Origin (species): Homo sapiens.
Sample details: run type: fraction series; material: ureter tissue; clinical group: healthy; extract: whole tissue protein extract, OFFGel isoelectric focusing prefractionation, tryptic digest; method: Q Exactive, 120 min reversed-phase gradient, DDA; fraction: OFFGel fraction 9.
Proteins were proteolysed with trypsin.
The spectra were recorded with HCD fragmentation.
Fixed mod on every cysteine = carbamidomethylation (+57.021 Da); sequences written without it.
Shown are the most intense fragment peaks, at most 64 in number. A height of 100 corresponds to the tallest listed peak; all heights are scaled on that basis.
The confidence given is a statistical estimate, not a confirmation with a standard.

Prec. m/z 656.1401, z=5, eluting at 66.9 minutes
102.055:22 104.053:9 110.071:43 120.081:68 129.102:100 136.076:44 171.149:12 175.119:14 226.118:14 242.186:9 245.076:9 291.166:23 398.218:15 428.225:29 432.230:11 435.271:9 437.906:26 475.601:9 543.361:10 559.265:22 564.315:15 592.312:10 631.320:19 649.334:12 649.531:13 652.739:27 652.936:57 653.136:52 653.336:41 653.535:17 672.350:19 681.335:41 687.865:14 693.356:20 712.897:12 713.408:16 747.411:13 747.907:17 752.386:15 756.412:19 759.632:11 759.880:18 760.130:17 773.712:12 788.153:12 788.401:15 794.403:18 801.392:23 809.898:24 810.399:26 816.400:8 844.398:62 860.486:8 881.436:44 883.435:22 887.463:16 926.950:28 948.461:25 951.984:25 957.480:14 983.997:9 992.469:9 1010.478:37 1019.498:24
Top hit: KIKVDEFVTHNLSFDEINKAFELMHSGK
Conf.: confident, 99%
Runners-up: none close
Modifications: none
Molecular formula: C148H230N38O44S
Cleavages seen: 16 of 27
Protein match: Alcohol dehydrogenase class-3 (ADH5, P11766)
Ions assigned:
  291.166 y3
  428.225 y4
  559.265 y5
  672.350 y6
  801.392 y7
  948.461 y8
  1019.498 y9
  631.320 y11++
  687.865 y12++
  752.386 y13++
  809.898 y14++
  883.435 y15++
  926.950 y16++
  242.186 b2
  860.486 b7
  437.906 b11+++
  712.897 b12++
  475.601 b12+++
  756.412 b13++
  887.463 b15++
  951.984 b16++
  129.102 y1-H2O
  747.411 b13-H2O++
  747.907 b13-NH3++
  652.739 prec-NH3^5
  245.076 int(DE)
  102.055 imm E
  104.053 imm M
  110.071 imm H
  120.081 imm F
  652.936 prec-NH3^5 13C
  653.136 prec-NH3^5 13C2
  653.336 prec-NH3^5 13C3
  810.399 y14++ 13C